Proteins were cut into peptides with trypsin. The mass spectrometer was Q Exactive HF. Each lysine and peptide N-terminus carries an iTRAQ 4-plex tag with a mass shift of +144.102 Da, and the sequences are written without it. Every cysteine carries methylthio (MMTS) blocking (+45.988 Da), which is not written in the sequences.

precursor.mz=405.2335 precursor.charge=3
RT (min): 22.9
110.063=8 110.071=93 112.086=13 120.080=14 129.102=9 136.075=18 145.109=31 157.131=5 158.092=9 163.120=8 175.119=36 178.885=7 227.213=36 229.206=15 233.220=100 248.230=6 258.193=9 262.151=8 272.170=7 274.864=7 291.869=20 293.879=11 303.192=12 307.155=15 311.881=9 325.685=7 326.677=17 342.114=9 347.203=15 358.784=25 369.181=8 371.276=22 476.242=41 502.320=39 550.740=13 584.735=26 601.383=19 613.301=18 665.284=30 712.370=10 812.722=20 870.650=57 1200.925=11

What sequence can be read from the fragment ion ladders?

From precursor m/z 405.2335 and charge 3+, the neutral mass comes to 1212.679 Da.

The y series goes from the C-terminus, and its starting value is water plus a proton (19.018):
y1 175.119: +156.101 = R
y3 347.203: +172.084 = tentatively A + T, order unknown
y4 476.242: +129.039 = E
y5 613.301: +137.059 = H
y6 712.370: +99.069 = V
Gap from the last y ion to MH+: 501.32 = a gap (residues unknown)

b fragments, read from the N-terminus, starting with one proton (1.007):
b1 258.193: +257.186 = L/I with the terminal +144.10
b2 371.276: +113.083 = L/I
b3 502.320: +131.044 = M
b4 601.383: +99.063 = V

What the steps support is LLMVHE(172.084 Da)R; they leave the rest open. Each L may be isoleucine.

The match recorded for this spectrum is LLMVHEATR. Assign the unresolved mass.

172.084: AT, 172.085 by calculation
Its calculated mass is 1212.677 Da, and the precursor gives 1212.679.

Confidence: 0.99
Assigned peaks: {"110.071": "imm H", "112.086": "imm R-17", "145.109": "whole tag", "158.092": "y1-17", "175.119": "y1", "258.193": "b1", "307.155": "y5^2+", "347.203": "y3", "371.276": "b2", "476.242": "y4", "502.320": "b3", "601.383": "b4", "613.301": "y5", "712.370": "y6"}